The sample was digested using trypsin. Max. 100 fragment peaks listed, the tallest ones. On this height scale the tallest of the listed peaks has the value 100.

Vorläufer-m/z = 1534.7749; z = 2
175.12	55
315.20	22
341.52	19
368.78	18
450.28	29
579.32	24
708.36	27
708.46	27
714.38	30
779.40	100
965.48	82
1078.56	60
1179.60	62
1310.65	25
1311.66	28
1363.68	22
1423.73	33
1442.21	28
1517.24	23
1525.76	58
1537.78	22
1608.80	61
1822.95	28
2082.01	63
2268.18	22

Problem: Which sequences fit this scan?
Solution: VSGVSGNLSSVGSDTLANLMTLWAEEFKR
ID confidence: confident, 99%

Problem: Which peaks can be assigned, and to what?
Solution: y6 = 779.40; y7 = 965.48; y18 = 2082.01; y9 = 1179.60; y13 = 1608.80; y8 = 1078.56; precursor-H2O^2 = 1525.76; y1 = 175.12; y11 = 1423.73; b8 = 714.38; y3 = 450.28; y15 = 1822.95; y24-NH3^2 = 1311.66; y5 = 708.36; y10 = 1310.65; y4 = 579.32; y25^2 = 1363.68; y12 = 1537.78

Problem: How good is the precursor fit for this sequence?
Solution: The expected m/z is 1534.7715, making the error +2.2 ppm.

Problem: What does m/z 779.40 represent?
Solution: At m/z 779.40: y6, corresponding to the last 6 residues (AEEFKR), charge 1+.